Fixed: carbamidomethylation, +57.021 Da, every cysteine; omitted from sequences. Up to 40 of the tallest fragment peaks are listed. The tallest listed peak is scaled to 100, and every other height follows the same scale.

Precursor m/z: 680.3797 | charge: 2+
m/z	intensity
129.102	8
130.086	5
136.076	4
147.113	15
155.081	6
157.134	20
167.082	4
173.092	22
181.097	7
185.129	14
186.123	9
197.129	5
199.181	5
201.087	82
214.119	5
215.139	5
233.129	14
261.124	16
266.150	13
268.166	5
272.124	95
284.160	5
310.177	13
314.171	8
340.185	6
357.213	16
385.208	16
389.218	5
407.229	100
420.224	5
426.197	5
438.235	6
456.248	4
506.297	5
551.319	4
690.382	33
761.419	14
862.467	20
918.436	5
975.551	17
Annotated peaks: 129.102 = y1-H2O; 130.086 = y1-NH3; 136.076 = Y immonium; 147.113 = y1; 157.134 = int AI-CO; 173.092 = a2; 185.129 = int AI; 197.129 = int VP; 201.087 = b2; 215.139 = int LT; 233.129 = int PY-CO; 261.124 = int PY; 266.150 = int PSV-H2O; 272.124 = b3; 284.160 = int PSV; 310.177 = y2; 314.171 = int EAI; 357.213 = a4; 385.208 = b4; 389.218 = y3-H2O; 407.229 = y3; 506.297 = y4; 690.382 = y6; 761.419 = y7; 862.467 = y8; 975.551 = y9
Candidates:
- AEAILTAPSVPYK (99%)
PTMs: none; Monoisotopic mass: 1358.7446 Da; Cleavages seen: 10 of 12; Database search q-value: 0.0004; Precursor neutral mass: 1358.745 Da; Order not shown by the fragments: A1-E2, P8-S9

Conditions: Species in the dataset: Spodoptera frugiperda and Trichoplusia ni. Experimental condition: strain: Sf21; material: cells; extract: tryptic peptides, high pH reversed-phase prefractionated; method: MaxQuant Andromeda peak list, HCD FTMS. For digestion, trypsin was used. Peaks come from MaxQuant's processed lists, in which most multiply charged fragments are given as 1+.